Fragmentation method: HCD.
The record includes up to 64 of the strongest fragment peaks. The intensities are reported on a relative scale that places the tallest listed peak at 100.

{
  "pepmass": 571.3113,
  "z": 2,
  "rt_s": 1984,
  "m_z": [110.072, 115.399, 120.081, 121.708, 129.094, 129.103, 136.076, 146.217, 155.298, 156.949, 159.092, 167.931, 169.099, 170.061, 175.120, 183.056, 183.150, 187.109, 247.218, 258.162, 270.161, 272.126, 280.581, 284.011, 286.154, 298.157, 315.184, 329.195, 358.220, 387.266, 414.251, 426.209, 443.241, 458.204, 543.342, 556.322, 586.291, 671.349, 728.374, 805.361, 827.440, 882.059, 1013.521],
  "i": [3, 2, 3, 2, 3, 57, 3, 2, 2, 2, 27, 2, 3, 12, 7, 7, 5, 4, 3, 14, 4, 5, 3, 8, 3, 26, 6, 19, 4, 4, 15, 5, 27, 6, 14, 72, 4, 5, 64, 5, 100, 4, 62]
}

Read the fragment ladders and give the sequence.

The precursor's neutral mass is 1140.608 Da, given m/z 571.3113 and charge 2+.

For the y series, read from the C-terminus and start from water plus a proton (19.018):
y1 175.120: +156.102 = R
y ion 443.241: +268.121 = residues left unassigned
y ion 556.322: +113.081 = L/I
y ion 671.349: +115.027 = D
y ion 728.374: +57.025 = G
y ion 827.440: +99.066 = V
y ion 1013.521: +186.081 = W
Spacing between the final y ion and MH+: 128.09 = K

Here is the b series, read from the N-terminus and starting from a proton (1.007):
b2 315.184: +314.177 = a gap consistent with K + W
b3 414.251: +99.067 = V

Combined: KWVGDL[268.121]R. These steps give only the mass of each gap. L stands for leucine or isoleucine, which have the same mass.

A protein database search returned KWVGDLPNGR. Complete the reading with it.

- PNG: calculated 268.117, observed 268.121
Total: 1140.604 Da calculated, 1140.608 Da from the precursor.

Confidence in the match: 0.99
Peak identities: y1 175.120, y4 443.241, y5 556.322, y6 671.349, y7 728.374, y8 827.440, y9 1013.521, b2 315.184, b3 414.251, y4-NH3 426.209, b2-NH3 298.157, WV-CO internal 258.162, VGD internal 272.126, WV internal 286.154, WVGD internal 458.204, imm(W) 159.092